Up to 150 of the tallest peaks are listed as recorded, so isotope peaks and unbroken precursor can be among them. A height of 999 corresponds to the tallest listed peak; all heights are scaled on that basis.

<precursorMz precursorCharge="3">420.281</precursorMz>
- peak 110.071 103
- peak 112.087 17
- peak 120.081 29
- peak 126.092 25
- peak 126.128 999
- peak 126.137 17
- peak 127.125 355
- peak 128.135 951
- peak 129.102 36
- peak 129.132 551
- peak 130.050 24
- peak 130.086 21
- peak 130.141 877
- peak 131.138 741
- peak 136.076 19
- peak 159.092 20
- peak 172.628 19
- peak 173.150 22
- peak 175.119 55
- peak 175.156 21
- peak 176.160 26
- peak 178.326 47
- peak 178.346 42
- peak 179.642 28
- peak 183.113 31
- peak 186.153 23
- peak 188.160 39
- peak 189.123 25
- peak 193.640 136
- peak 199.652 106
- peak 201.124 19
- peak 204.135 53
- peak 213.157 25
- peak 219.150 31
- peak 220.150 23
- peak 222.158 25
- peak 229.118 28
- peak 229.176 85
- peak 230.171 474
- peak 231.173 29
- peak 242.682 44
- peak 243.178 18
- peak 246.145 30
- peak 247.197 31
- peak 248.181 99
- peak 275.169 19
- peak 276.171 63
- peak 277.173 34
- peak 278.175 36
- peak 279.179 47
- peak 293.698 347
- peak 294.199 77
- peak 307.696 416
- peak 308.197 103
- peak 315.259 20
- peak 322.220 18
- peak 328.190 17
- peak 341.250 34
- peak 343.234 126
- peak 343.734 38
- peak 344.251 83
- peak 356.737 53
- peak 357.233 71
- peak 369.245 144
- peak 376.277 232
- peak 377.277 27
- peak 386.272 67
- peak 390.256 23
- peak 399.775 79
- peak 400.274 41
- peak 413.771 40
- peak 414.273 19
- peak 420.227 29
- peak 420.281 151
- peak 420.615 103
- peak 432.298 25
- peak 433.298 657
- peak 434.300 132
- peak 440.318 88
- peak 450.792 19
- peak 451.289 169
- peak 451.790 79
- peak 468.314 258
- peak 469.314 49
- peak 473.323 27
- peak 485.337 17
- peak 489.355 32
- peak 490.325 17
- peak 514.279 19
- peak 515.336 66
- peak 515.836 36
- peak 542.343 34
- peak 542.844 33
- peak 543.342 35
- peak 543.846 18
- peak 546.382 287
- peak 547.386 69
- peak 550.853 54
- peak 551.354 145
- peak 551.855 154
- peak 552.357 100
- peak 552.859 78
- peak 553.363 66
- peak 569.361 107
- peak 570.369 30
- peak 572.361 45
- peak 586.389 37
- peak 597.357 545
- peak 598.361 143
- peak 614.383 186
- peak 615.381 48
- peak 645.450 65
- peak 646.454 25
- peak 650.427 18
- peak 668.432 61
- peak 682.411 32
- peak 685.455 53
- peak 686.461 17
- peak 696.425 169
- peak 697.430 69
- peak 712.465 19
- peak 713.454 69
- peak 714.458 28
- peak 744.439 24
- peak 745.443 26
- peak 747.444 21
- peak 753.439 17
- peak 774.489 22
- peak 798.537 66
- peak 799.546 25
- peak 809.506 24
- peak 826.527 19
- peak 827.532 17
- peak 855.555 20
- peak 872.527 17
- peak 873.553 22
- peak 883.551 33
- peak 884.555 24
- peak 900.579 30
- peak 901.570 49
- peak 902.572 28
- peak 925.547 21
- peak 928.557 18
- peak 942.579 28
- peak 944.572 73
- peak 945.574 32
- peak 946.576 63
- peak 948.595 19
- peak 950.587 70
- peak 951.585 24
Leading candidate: [TMT6plex]-RVEVLGK[TMT6plex]
Confidence: high
Chemical formula: C51[13C]8H105N13[15N]2O14
Intensity explained: 66%
Fragment matches: 112.087 is Imm-R-NH3 | 126.128 is reporter | 127.125 is reporter | 128.135 is reporter | 129.132 is reporter | 130.141 is reporter | 131.138 is reporter | 193.640 is b1++ | 201.124 is internal VE-CO | 229.118 is internal VE | 230.171 is intact tag | 231.173 is intact tag isotope | 307.696 is b3++ | 308.197 is b3++ isotope | 328.190 is internal VEV | 357.233 is b4++ | 376.277 is y1 | 377.277 is y1 isotope | 386.272 is b1 | 413.771 is b5++ | 414.273 is b5++ isotope | 420.281 is precursor+++ | 420.615 is precursor+++ isotope | 433.298 is y2 | 434.300 is y2 isotope | 468.314 is b2-NH3 | 469.314 is b2-NH3 isotope | 485.337 is b2 | 546.382 is y3 | 547.386 is y3 isotope | 586.389 is a3 | 597.357 is b3-NH3 | 598.361 is b3-NH3 isotope | 614.383 is b3 | 615.381 is b3 isotope | 645.450 is y4 | 646.454 is y4 isotope | 685.455 is a4 | 686.461 is a4 isotope | 696.425 is b4-NH3 | 697.430 is b4-NH3 isotope | 713.454 is b4 | 714.458 is b4 isotope | 774.489 is y5 | 809.506 is b5-NH3 | 855.555 is y6-H2O | 873.553 is y6 | 883.551 is b6 | 884.555 is b6 isotope

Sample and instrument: Biological source: Homo sapiens. Conditions of this sample: material: lower extremity artery. Protease for the digest: trypsin. Spectra were acquired by HCD fragmentation; the instrument was TripleTOF 5600.